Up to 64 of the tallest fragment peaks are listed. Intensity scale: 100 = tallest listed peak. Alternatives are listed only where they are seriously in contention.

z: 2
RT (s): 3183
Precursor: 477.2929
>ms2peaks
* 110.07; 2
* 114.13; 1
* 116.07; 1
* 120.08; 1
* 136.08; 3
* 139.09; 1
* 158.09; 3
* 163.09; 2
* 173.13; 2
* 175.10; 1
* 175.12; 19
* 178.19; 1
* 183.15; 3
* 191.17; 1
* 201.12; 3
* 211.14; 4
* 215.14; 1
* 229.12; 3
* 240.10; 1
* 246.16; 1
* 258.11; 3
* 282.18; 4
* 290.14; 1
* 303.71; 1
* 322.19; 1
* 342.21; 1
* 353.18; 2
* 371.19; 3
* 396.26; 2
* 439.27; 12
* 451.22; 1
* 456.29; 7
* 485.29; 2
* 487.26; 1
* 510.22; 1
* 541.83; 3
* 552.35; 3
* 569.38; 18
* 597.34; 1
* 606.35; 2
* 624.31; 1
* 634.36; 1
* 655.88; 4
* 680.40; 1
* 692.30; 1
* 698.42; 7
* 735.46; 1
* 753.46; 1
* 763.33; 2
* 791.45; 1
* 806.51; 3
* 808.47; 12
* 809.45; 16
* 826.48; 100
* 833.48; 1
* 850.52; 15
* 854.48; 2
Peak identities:
175.12  y1 +R
246.16  y2 +A
456.29  y4 +PL
569.38  y5 +L
698.42  y6 +E
826.48  y7 +Q
158.09  y1-NH3
342.21  y3-NH3
439.27  y4-NH3
552.35  y5-NH3
680.40  y6-H2O
808.47  y7-H2O
809.45  y7-NH3
183.15  internal LP-CO
211.14  internal LP
240.10  internal QE-H2O
258.11  internal QE
282.18  internal PLA
353.18  internal QEL-H2O
371.19  internal QEL
Suggested sequence: [+28.0313]-VQELPLAR
Assignment confidence: highly likely
Elemental formula: C43H76N12O12
Theoretical neutral mass: 952.5706 Da
Precursor neutral mass: 952.571 Da
Order taken from the database: P5-L6

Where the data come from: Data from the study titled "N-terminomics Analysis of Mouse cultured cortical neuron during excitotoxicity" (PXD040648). Species sampled: Mus musculus. Digestion of the proteins employed trypsin. Note that the data were acquired on LTQ Orbitrap with HCD fragmentation.